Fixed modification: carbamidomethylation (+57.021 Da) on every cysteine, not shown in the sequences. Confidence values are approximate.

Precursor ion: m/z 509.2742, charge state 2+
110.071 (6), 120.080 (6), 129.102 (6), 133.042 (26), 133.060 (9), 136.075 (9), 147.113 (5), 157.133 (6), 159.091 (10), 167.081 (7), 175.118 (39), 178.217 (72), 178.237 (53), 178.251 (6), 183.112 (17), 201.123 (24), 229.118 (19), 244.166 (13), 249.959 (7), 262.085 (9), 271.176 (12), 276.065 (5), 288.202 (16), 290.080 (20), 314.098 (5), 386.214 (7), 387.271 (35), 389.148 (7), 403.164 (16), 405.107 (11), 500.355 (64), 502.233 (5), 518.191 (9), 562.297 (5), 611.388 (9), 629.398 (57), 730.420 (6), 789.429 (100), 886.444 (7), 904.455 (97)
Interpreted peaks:
175.118: y1 +R
288.202: y2 +I
387.271: y3 +V
500.355: y4 +L
629.398: y5 +E
789.429: y6 +C
904.455: y7 +D
229.118: b2 +LD
389.148: b3 +C
518.191: b4 +E
271.176: y2-NH3
611.388: y5-H2O
386.214: y6-H2O 2+
886.444: y7-H2O
201.123: a2
262.085: internal-CE-CO
276.065: internal-DC
290.080: internal-CE
403.164: internal-CEL
405.107: internal-DCE
502.233: internal-CELV
133.042: Imm-C(cam)
Proposed sequence: LDCELVIR (low, 50%); or LDCEIVIR (low, 50%)
Neutral mass: 1016.534 Da

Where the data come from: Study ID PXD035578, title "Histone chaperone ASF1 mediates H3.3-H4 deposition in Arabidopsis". Derived from Arabidopsis thaliana. Conditions of this sample: strain: Col-0; method: IP-MS, 140 min gradient, Orbitrap. Digestion was done with trypsin. Frag. method: HCD.